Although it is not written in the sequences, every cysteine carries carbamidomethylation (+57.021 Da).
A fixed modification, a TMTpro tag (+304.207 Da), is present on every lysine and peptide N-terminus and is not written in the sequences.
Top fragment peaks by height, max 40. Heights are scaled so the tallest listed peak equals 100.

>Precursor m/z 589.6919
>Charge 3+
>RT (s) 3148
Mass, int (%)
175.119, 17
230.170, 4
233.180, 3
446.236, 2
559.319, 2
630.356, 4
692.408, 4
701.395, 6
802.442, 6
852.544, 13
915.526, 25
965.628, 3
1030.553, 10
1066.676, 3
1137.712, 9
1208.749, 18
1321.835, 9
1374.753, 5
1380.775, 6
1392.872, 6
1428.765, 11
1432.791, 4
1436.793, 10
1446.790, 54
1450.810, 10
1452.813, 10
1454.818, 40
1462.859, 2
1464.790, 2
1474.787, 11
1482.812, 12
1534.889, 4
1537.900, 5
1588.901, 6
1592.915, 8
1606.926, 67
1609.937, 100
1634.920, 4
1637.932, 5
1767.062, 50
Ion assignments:
ion	m/z
y1	175.119
y4	446.236
y5	559.319
y6	630.356
y7	701.395
y8	802.442
b2	852.544
y9	915.526
b3	965.628
y10	1030.553
b4	1066.676
b5	1137.712
b6	1208.749
b7	1321.835
b8	1392.872
precursor	1767.062
Peptide: KDITAALAAER
Assignment confidence: 0.99
Modifications: only the fixed ones
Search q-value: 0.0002
From protein: Dynamin-1 (Dnm1, P21575)
Observed mass: 1766.054 Da
Order not shown by the fragments: A9-E10

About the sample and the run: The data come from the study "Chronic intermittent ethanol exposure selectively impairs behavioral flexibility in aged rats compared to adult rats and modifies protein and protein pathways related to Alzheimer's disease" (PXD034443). The sample under study is from Rattus norvegicus. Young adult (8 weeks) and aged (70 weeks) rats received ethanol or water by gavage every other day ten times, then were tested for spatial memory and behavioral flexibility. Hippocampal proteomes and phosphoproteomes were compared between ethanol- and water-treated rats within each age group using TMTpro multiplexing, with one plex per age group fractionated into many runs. Sample details: material: hippocampus; time: aged (70 weeks old at start); tmt mix: ethanol gavage and water gavage rats; fraction: 9. Digestion of the proteins employed trypsin. Instrument | Q Exactive HF.